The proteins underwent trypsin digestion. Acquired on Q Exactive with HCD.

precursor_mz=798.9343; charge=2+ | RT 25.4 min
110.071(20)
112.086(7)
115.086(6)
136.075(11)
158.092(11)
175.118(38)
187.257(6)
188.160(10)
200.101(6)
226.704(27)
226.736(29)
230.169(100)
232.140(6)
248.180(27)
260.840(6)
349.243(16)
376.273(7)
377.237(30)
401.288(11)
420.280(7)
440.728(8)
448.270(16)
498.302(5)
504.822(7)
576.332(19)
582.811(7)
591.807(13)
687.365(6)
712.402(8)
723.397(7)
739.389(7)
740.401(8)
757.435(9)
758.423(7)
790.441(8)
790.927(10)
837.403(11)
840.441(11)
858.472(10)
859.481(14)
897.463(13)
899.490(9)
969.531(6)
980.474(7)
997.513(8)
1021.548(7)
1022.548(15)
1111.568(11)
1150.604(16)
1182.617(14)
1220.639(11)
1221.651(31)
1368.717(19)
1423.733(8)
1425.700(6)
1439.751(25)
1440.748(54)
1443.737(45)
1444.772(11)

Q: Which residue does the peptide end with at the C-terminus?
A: Arginine, R.

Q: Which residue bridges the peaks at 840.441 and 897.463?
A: Delta = 57.022; match: glycine (G) (residue mass 57.021).

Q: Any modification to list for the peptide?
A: Yes, list a TMT 6/10/11-plex tag on the N-terminus.

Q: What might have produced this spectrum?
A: [+229.1629]-FAQYTGVNAIAGR
Posterior probability: 99%

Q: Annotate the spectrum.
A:
- cleaved tag, 230.17
- y1, 175.12
- b1, 377.24
- b3, 576.33
- a1, 349.24
- b2, 448.27
- b6, 897.46
- b5, 840.44
- imm(Y), 136.08
- y1-NH3, 158.09
- y12, 1220.64
- y9, 858.47
- y8, 757.44
- y8-NH3, 740.40
- imm(R-NH3), 112.09
- b4, 739.39
- a2, 420.28
- y10, 1021.55
- y2, 232.14

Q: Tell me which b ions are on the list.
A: b1, b2, b3, b4, b5 and b6.

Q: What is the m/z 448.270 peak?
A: Identity of m/z 448.270: b2 - the first 2 residues (FA), charge 1+.